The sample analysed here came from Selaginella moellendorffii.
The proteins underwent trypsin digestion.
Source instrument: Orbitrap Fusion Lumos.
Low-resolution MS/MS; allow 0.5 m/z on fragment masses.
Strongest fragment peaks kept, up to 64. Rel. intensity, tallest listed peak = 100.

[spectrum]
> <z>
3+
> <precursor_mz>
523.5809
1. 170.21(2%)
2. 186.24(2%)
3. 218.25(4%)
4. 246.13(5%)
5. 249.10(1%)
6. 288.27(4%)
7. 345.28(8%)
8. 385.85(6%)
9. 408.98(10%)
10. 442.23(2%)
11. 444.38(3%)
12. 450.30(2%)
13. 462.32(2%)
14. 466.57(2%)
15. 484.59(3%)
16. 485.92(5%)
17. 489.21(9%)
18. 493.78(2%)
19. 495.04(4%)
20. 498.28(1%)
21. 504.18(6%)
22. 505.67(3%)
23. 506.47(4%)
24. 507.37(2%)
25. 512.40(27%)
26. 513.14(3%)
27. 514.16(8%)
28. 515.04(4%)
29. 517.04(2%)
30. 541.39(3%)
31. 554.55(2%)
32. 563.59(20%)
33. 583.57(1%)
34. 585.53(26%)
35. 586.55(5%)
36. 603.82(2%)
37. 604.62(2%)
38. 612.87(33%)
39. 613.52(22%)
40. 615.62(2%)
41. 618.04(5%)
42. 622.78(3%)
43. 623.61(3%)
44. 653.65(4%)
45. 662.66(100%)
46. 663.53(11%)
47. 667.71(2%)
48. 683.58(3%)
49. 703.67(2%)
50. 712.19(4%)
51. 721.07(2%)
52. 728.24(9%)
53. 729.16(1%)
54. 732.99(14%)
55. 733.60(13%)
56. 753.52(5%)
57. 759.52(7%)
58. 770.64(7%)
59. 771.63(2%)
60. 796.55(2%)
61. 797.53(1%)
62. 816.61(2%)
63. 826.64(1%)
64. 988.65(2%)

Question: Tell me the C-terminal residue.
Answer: Lysine, K.

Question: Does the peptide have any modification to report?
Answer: No, there is none to report.

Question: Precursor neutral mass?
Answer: 1567.721 Da; that is (m/z − 1.00728) times 3.

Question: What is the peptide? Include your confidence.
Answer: NMVVHGDGFAHQEK
Reliability: 99%

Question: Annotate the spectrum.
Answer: 218.25: a2 | 246.13: b2 | 345.28: b3 | 408.98: y7^2+ | 444.38: b4 | 466.57: y8^2+ | 495.04: y9^2+ | 541.39: y4 | 563.59: y10^2+ | 612.87: y11^2+ | 662.66: y12^2+ | 712.19: b13^2+ | 728.24: y13^2+ | 753.52: b7 | 759.52: y6 | 988.65: y9